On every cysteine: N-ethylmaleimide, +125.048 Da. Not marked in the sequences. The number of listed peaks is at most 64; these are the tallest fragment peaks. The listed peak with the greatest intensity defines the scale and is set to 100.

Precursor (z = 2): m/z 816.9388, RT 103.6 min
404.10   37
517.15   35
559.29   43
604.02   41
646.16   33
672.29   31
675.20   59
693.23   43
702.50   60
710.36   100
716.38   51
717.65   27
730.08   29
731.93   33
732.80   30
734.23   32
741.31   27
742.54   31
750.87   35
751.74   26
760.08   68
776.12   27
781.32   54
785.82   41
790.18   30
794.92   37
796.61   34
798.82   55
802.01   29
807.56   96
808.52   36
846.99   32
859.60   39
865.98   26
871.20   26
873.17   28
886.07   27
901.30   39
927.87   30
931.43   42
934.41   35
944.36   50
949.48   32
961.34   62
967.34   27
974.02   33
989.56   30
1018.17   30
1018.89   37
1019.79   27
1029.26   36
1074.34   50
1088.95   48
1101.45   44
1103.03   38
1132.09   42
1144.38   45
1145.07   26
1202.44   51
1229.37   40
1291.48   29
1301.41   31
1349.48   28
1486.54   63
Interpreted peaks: 404.10 y(3) +AWK; 517.15 y(4) +I; 961.34 y(8); 1074.34 y(9) +L; 1202.44 y(11) +GA; 1349.48 y(12) +F; 675.20 y(12)(2+); 731.93 y(13)(2+) +I; 559.29 b(6); 672.29 b(7) +L; 901.30 b(9) +ND; 1029.26 b(10) +Q; 1486.54 b(14); 807.56 p-18(2+)
Suggested sequence: GIIFGALNDQSIAWK
Estimated confidence: 99%
Alternatives: none found
Chemical formula: C76H117N19O21; Calculated monoisotopic mass: 1631.8671 Da; Intensity explained: 26%; Measured neutral mass: 1631.863 Da; Stretches of unproven order: G1-I2, G5-A6, N8-D9, A13-W14

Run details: Cleaved with trypsin. Instrument: Orbitrap Fusion Lumos (fragmentation by CID). The fragment scans are low resolution (about ±0.5 m/z).